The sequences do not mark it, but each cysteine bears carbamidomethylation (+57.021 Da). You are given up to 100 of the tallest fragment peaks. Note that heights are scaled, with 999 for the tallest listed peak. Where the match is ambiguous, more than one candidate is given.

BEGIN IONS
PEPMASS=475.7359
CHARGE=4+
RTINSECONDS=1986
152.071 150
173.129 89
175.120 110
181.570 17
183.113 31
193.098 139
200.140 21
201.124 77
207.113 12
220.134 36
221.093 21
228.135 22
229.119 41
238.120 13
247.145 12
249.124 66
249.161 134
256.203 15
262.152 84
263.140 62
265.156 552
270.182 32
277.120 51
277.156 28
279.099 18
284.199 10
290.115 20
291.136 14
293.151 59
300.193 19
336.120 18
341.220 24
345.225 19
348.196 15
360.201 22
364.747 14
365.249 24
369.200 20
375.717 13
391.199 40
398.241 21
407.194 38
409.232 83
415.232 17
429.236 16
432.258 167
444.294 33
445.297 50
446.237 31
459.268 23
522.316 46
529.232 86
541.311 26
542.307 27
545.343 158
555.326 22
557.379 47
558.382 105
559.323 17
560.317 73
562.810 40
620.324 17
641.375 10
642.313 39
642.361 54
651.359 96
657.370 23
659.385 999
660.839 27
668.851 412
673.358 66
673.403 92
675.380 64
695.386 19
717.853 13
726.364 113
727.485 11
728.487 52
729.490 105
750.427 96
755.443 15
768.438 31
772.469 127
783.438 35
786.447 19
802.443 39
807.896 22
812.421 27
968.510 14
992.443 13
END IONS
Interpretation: LDGYDPDRGVK(+42.01)ICGHR
Match probability: 99%
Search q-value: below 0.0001
Protein's organism: Saccharomyces cerevisiae
Precursor neutral mass: 1898.914 Da
Stretches of unproven order: L1-D2, G9-V10, G14-H15
Explained peaks:
668.851: y11^2+
726.364: y12^2+
175.120: y1
529.232: y4
201.124: a2
229.119: b2
562.810: y9^2+
642.313: y5
446.237: y11^3+
812.421: y6
807.896: y13^2+
369.200: y3
620.324: y10^2+
968.510: y8
717.853: y12-17^2+

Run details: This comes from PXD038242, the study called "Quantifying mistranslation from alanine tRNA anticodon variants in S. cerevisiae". The analysed material came from Saccharomyces cerevisiae. The sample: material: cells; medium: medium lacking leucine and uracil. Proteins were digested with trypsin. Run on Orbitrap Eclipse, fragmented with HCD.